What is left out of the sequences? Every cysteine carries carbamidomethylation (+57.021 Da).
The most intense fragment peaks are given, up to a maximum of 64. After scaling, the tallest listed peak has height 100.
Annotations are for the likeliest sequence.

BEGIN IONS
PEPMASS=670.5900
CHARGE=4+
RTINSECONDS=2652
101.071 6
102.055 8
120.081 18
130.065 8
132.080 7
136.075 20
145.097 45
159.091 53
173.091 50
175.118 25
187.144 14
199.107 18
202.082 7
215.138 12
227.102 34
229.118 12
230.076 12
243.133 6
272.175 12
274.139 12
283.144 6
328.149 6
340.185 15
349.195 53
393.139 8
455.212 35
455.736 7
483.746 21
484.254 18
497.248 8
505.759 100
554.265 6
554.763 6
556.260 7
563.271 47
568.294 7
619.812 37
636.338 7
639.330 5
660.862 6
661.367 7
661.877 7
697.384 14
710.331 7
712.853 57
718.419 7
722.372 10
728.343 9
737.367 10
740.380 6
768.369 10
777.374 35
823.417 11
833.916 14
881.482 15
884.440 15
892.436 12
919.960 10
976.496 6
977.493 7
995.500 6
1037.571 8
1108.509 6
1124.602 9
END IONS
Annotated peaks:
175.118 y1 +R
697.384 y6
349.195 y6^2+
505.759 y9^2+ +TPD
563.271 y10^2+ +D
619.812 y11^2+ +I
712.853 y12^2+ +W
777.374 y13^2+ +E
833.916 y14^2+ +L
884.440 y15^2+ +T
919.960 y16^2+ +A
976.496 y17^2+ +L
173.091 b2 +TA
274.139 b3 +T
728.343 b7
892.436 y8-17
497.248 y9-17^2+
1108.509 y10-17
554.265 y10-18^2+
554.763 y10-17^2+
768.369 y13-18^2+
710.331 b7-18
823.417 b8-18
995.500 b10-18
145.097 a2
187.144 internal-TL-28
199.107 internal-TP
215.138 internal-TL
227.102 internal-PE
229.118 internal-ID
243.133 internal-EI
328.149 internal-TPE
340.185 internal-PEI
455.212 internal-PEID
568.294 internal-PEIDL
639.330 internal-PEIDLA
102.055 imm E
159.091 imm W
Sequence: TATPEIDLATLEWIDTPDGRHTAR (high, 99%)
Elemental formula: C116H183N33O40
Theoretical neutral mass: 2678.3300 Da
Cleavages seen: 13 of 23
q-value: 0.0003
Measured neutral mass: 2678.331 Da
Order taken from the database: T1-A2, P4-D7, T16-D18, G19-A23

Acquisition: The protease here was trypsin. Spectra from Q Exactive, fragmentation method HCD.